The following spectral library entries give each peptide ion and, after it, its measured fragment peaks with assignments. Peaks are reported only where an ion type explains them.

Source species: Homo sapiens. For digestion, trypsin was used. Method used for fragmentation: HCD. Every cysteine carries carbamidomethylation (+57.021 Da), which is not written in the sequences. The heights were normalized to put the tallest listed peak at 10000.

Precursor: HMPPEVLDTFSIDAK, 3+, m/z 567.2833
110.071|5107 = Imm-H; 120.081|10000 = Imm-F; 129.102|4263 = y1-H2O
130.086|1381 = y1-NH3; 147.113|2717 = y1; 185.164|4441 = VL-CO internal
195.113|992 = PP internal; 199.108|988 = PE-CO internal; 201.124|2517 = y2-NH3
213.160|3196 = VL internal; 218.150|4548 = y2; 227.102|1037 = PE internal
229.119|1091 = EV internal; 235.109|1165 = FS internal; 269.106|2607 = b2
316.150|1078 = y3-NH3; 324.155|5625 = PPE internal; 333.179|2849 = y3
423.225|4565 = PPEV internal; 446.262|915 = y4; 451.186|1012 = DTFS internal
533.291|3333 = y5; 592.255|5869 = b5; 680.357|2133 = y6
691.321|5200 = b6; 781.412|1943 = y7; 878.426|1261 = y8-H2O
896.437|3037 = y8; 1009.515|1217 = y9
P(correct): 99%

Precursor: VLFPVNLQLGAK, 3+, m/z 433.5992
120.081|10000 = Imm-F; 129.103|2162 = y1-H2O; 130.087|1417 = y1-NH3
147.113|2101 = y1; 169.134|2192 = PV-CO internal; 185.166|4358 = a2
197.129|2450 = PV internal; 213.159|2343 = b2; 275.171|2175 = y3
311.171|2233 = PVN internal; 388.255|3232 = y4; 629.395|1360 = y6
743.434|1260 = y7
P(correct): 99%

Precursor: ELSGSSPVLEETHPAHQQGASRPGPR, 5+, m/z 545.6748
110.071|2561 = Imm-H; 117.066|831 = SG-CO internal; 129.066|637 = GA internal
145.061|1545 = SG internal; 157.096|670 = SP-CO internal; 169.133|3745 = PV-CO internal
185.092|684 = SP internal; 185.164|532 = VL-CO internal; 197.128|4585 = PV internal
213.160|354 = VL internal; 214.082|1487 = SGS-H2O internal; 215.139|5664 = a2
225.124|1000 = b2-H2O; 232.092|778 = SGS internal; 239.113|548 = TH internal
243.134|1282 = b2; 284.161|481 = SPV internal; 310.212|362 = PVL internal
312.155|659 = b3-H2O; 369.173|367 = b4-H2O; 397.543|437 = y11+++
426.247|629 = y4; 439.258|490 = PVLE internal; 453.572|1714 = y13+++
499.259|787 = y14+++; 527.281|814 = y10++; 532.942|704 = y15+++
575.957|745 = y16+++; 576.291|918 = y16+++ M+1; 595.810|1327 = y11++
618.970|2284 = y17+++; 631.328|900 = y12++; 656.665|5459 = y18+++
671.342|954 = y13-NH3++; 679.855|10000 = y13++; 689.689|1638 = y19+++
722.037|1344 = y20+++; 748.385|1323 = y14++; 798.909|1350 = y15++
863.430|1447 = y16++; 919.443|388 = y17-NH3++; 927.954|1638 = y17++
984.493|1792 = y18++; 1034.025|430 = y19++
P(correct): 99%

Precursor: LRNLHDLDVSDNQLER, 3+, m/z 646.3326
110.071|3416 = Imm-H; 159.112|2080 = VS-CO internal; 175.119|2013 = y1
187.107|1500 = VS internal; 201.123|673 = DL-CO internal; 229.119|454 = DL internal
253.093|726 = HD internal; 317.693|1959 = b5++; 344.145|475 = DLD internal
375.206|10000 = b6++; 384.237|655 = b3; 417.247|701 = y3
431.747|1096 = b7++; 469.323|1066 = a4; 480.258|508 = b8-H2O++
480.752|486 = b8-NH3++; 489.262|9575 = b8++; 497.320|1998 = b4
538.798|457 = b9++; 634.379|1333 = b5; 659.347|2820 = y5
749.404|1737 = b6; 774.375|1927 = y6; 844.384|587 = y7-NH3
861.406|6094 = y7; 960.476|2445 = y8; 977.516|1649 = b8
1075.502|2786 = y9; 1188.583|845 = y10; 1303.607|820 = y11
P(correct): 99%

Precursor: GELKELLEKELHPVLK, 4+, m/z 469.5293
110.071|4729 = Imm-H; 129.102|10000 = y1-H2O; 130.087|2332 = y1-NH3
147.112|2786 = y1; 159.077|2452 = a2; 187.072|1989 = b2
228.663|2629 = y4++; 242.186|1307 = y2-H2O; 260.197|2581 = y2
310.213|822 = PVL internal; 359.265|814 = y3; 371.231|874 = ELK internal
456.320|3604 = y4; 539.287|597 = b5-H2O; 557.294|1271 = b5
659.899|596 = y11++; 670.375|1338 = b6; 706.466|571 = y6
710.402|722 = b12++
P(correct): 99%